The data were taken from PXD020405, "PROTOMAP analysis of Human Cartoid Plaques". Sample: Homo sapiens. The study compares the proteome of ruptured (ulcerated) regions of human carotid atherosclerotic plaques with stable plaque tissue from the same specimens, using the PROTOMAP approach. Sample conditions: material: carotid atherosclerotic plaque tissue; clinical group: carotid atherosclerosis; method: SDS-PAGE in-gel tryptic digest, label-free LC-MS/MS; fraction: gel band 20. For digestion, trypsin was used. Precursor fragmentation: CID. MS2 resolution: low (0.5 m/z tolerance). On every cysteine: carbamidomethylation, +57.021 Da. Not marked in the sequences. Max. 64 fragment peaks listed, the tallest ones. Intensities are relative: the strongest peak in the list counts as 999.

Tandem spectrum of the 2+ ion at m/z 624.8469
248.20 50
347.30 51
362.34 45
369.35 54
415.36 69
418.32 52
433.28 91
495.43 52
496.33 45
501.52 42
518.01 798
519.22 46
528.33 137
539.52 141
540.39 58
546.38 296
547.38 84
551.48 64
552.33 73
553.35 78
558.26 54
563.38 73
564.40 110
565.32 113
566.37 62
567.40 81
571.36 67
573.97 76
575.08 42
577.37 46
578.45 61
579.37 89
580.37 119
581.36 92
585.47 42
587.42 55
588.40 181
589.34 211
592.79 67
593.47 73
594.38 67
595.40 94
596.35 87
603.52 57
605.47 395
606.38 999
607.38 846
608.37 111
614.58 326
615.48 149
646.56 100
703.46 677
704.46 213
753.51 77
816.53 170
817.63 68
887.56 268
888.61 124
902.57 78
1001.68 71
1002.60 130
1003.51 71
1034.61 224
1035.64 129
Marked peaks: 248.20: y(2), 347.30: y(3), 418.32: y(4), 646.56: y(6), 703.46: y(7), 816.53: y(8), 887.56: y(9), 1034.61: y(10), 518.01: y(10)++, 362.34: b(3), 433.28: b(4), 546.38: b(5), 603.52: b(6), 902.57: b(9), 1001.68: b(10), 565.32: y(11)-H2O++, 415.36: b(4)-H2O, 528.33: b(5)-H2O, 585.47: b(6)-H2O, 547.38: b(5) M+1, 704.46: y(7) M+1, 817.63: y(8) M+1, 888.61: y(9) M+1, 1035.64: y(10) M+1
Peptide matches:
1) TLM[Oxidation]ALGS[Formyl]LAVTK: 85%
Formula: C54H97N13O18S | Precursor error: -0.2 ppm | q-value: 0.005 | Neutral mass: 1247.679 Da | Order not shown by the fragments: T1-L2, S7-L8, T11-K12